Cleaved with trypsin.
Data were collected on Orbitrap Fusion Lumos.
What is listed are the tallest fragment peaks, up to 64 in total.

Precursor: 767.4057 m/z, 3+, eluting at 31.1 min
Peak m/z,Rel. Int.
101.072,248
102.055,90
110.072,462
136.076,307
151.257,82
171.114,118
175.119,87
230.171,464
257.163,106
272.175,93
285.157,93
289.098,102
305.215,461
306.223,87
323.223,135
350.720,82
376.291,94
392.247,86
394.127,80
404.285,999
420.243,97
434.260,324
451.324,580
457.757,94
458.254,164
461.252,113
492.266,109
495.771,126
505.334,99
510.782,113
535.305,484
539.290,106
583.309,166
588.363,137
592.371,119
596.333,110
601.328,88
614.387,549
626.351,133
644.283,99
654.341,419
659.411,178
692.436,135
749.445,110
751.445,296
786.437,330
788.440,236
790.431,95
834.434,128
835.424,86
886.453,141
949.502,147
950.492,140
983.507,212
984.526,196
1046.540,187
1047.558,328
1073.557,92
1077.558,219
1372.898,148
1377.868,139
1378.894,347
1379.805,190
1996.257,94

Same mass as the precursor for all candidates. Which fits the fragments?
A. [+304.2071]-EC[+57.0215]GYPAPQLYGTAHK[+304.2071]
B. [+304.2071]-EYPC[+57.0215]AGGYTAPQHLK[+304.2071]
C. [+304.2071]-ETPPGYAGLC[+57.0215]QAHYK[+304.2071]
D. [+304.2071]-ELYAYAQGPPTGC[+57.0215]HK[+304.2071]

C, which is [+304.2071]-ETPPGYAGLC[+57.0215]QAHYK[+304.2071]. In terms of matched b and y ions, the counts are 3 for A, 2 for B, 8 for C and 2 for D.

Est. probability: 0.99
Identified fragments: 451.324 [y1]; 614.387 [y2]; 535.305 [b2]; 110.072 [H immonium]; 305.215 [intact tag]; 786.437 [b5]; 434.260 [b1]; 136.076 [Y immonium]; 751.445 [y3]; 101.072 [Q immonium]; 1077.558 [b8]; 949.502 [b6]; 102.055 [E immonium]